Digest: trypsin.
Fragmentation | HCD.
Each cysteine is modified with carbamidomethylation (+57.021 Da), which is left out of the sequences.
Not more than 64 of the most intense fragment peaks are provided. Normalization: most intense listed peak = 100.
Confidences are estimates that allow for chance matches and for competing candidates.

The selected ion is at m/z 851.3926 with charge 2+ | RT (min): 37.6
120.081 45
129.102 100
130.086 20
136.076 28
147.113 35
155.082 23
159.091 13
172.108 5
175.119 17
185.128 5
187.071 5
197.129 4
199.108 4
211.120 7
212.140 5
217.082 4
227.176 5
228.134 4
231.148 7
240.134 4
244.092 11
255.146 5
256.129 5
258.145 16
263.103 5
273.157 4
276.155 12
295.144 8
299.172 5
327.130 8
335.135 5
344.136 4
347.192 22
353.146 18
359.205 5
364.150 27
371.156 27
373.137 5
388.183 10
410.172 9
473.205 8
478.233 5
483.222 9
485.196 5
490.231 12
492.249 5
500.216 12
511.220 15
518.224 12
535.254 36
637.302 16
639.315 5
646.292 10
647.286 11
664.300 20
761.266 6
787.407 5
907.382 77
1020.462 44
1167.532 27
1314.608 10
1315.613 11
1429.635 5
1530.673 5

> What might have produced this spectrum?
[+43.0058]-KTDFFIGGEEGMAEK
Chance of being right: 0.99
Competing matches: -

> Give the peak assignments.
120.08 [imm F] | 129.10 [y1-18] | 130.09 [y1-17] | 147.11 [y1] | 172.11 [b1] | 187.07 [int GE] | 217.08 [int TD] | 228.13 [int IGG] | 244.09 [int GGE] | 255.15 [b2-18] | 256.13 [b2-17] | 258.15 [y2-18] | 263.10 [int DF] | 273.16 [b2] | 276.16 [y2] | 295.14 [int FF] | 347.19 [y3] | 364.15 [int TDF] | 371.16 [b3-17] | 373.14 [int GGEE] | 388.18 [b3] | 410.17 [int DFF] | 478.23 [y4] | 511.22 [int TDFF] | 518.22 [b4-17] | 535.25 [b4] | 646.29 [y6-18] | 664.30 [y6] | 907.38 [y9] | 1020.46 [y10] | 1167.53 [b10] | 1314.61 [y12] | 1315.61 [y12+i] | 1429.64 [y13] | 1530.67 [y14]